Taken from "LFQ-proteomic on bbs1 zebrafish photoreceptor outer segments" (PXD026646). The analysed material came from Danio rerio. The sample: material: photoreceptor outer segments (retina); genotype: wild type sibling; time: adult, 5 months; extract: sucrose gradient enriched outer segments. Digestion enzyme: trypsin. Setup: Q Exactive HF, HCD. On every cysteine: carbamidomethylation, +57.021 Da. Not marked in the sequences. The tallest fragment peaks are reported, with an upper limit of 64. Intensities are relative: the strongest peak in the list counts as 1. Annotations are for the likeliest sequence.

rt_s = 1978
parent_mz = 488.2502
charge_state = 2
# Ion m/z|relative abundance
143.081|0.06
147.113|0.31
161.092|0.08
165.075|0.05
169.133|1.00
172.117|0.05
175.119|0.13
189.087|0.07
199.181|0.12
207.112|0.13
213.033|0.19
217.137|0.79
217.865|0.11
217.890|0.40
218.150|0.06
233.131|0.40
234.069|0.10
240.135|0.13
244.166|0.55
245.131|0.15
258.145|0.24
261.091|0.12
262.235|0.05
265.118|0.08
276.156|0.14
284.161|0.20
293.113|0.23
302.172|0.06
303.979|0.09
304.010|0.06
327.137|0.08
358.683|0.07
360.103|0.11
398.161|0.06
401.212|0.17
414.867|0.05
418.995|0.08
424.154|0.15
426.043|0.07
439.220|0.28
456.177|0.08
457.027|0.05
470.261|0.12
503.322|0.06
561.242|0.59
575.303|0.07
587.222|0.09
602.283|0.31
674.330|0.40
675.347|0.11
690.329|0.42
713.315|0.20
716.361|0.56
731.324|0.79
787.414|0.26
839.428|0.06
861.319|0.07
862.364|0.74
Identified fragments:
a2	161.092
y1	175.119
b2	189.087
b3-H2O	284.161
b3	302.172
y3	401.212
y4	561.242
y5	674.330
y6	787.414
Candidates, best first: {"STLICPER": 0.99}
Modified residues: only the fixed ones; Elemental formula: C40H70N12O14S; Monoisotopic mass: 974.4855 Da; Precursor error: +0.3 ppm; Bonds covered: 5 of 7; Species: Danio rerio; Precursor neutral mass: 974.486 Da; Order not shown by the fragments: S1-T2, P6-E7